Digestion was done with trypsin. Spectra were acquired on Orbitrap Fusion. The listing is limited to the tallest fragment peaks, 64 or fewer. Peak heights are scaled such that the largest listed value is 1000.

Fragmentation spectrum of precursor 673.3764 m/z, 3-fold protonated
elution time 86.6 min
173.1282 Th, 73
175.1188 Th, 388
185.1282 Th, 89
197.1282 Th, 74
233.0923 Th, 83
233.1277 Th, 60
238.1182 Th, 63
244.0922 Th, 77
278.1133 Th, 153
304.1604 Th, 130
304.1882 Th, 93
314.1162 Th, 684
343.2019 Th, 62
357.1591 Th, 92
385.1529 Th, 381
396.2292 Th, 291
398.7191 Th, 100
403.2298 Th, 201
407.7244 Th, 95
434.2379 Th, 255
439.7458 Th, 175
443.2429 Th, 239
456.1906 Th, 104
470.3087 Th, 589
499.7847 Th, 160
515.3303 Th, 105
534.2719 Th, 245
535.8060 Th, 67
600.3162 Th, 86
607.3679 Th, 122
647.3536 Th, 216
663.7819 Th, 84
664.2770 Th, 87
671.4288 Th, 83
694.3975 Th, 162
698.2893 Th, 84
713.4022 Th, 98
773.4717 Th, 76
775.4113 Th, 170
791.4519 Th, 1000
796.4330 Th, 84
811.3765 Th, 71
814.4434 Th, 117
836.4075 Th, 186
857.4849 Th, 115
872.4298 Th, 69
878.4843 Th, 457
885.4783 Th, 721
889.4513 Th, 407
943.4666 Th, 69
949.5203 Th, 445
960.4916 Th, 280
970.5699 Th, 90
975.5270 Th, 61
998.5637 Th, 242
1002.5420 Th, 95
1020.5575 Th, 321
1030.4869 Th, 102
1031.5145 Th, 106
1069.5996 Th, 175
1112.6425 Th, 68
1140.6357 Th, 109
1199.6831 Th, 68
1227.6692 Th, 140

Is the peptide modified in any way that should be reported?
No modifications to list.

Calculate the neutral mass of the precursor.
In daltons, 2017.107, from (m/z − 1.00728) × 3.

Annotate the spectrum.
173.1282  a2
175.1188  y1
185.1282  int(AL)
197.1282  int(PV)
244.0922  int(DQ)
304.1882  y5^2
396.2292  y7^2
398.7191  b7-18^2
407.7244  b7^2
434.2379  b8-18^2
439.7458  y8^2
443.2429  b8^2
470.3087  y4
499.7847  b9^2
607.3679  y5
694.3975  y6
791.4519  y7
796.4330  b7-18
814.4434  b7
857.4849  a8
878.4843  y8
885.4783  b8
949.5203  y9
970.5699  a9
998.5637  b9
1002.5420  y10-18
1020.5575  y10
1069.5996  b10
1112.6425  a11
1140.6357  b11
1227.6692  b12

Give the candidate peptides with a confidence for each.
SIRDQLTALAASPSHPVVR (very strong, 99%)

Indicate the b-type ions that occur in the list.
b7, b8, b9, b10, b11 and b12.

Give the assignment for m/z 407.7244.
That peak, m/z 407.7244, is b7^2: the first 7 residues (SIRDQLT), charge 2+.

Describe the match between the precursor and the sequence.
The calculated m/z comes out at 673.3762, for an error of +0.2 ppm.

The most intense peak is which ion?
m/z 791.4519 represents y7, namely the last 7 residues (PSHPVVR), charge 1+.